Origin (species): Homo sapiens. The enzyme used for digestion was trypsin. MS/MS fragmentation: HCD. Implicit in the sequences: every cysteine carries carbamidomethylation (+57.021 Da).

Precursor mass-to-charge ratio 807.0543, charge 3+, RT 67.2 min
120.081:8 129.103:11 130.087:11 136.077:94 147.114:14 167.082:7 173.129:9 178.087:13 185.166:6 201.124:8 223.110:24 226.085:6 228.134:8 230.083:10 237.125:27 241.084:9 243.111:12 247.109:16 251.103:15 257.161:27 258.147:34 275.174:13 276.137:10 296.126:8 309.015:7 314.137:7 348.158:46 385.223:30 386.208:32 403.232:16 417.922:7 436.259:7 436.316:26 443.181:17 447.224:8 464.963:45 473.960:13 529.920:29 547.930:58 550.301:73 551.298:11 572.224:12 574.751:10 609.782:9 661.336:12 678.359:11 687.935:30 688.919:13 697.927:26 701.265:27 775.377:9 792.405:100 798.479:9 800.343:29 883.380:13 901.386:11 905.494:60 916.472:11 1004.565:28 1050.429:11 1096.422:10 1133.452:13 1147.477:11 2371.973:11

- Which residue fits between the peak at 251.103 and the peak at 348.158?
  The difference is 97.055, which corresponds to proline (P), residue mass 97.053.

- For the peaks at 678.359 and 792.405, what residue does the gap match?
  It works out to 114.046, which fits asparagine (N) (residue mass 114.043).

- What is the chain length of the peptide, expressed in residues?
  It contains 20 residues.

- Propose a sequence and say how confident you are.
  - YSPSEEEEVTYTVINQFQQK	99%

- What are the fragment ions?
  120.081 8 imm. F
129.103 11 y1-H2O
130.087 11 y1-NH3
136.077 94 imm. Y
147.114 14 y1
167.082 7 ?
173.129 9 int. VT-CO
178.087 13 ?
185.166 6 ?
201.124 8 int. VT
223.110 24 a2
226.085 6 ?
228.134 8 int. IN
230.083 10 ?
237.125 27 ?
241.084 9 ?
243.111 12 int. NQ
247.109 16 ?
251.103 15 b2
257.161 27 y2-H2O
258.147 34 y2-NH3
275.174 13 y2
276.137 10 int. QF
296.126 8 int. PSE-H2O
309.015 7 ?
314.137 7 int. PSE
348.158 46 b3
385.223 30 y3-H2O
386.208 32 y3-NH3
403.232 16 y3
417.922 7 ?
436.259 7 ?
436.316 26 ?
443.181 17 int. PSEE
447.224 8 ?
464.963 45 ?
473.960 13 ?
529.920 29 ?
547.930 58 ?
550.301 73 y4
551.298 11 ?
572.224 12 int. PSEEE
574.751 10 ?
609.782 9 ?
661.336 12 y5-NH3
678.359 11 y5
687.935 30 ?
688.919 13 ?
697.927 26 ?
701.265 27 int. PSEEEE
775.377 9 y6-NH3
792.405 100 y6
798.479 9 ?
800.343 29 ?
883.380 13 ?
901.386 11 ?
905.494 60 y7
916.472 11 ?
1004.565 28 y8
1050.429 11 b9
1096.422 10 ?
1133.452 13 b10-H2O
1147.477 11 ?
2371.973 11 ?

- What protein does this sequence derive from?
  piRNA biogenesis protein EXD1 (EXD1, Q8NHP7), residues 68 to 87.

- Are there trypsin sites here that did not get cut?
  None present.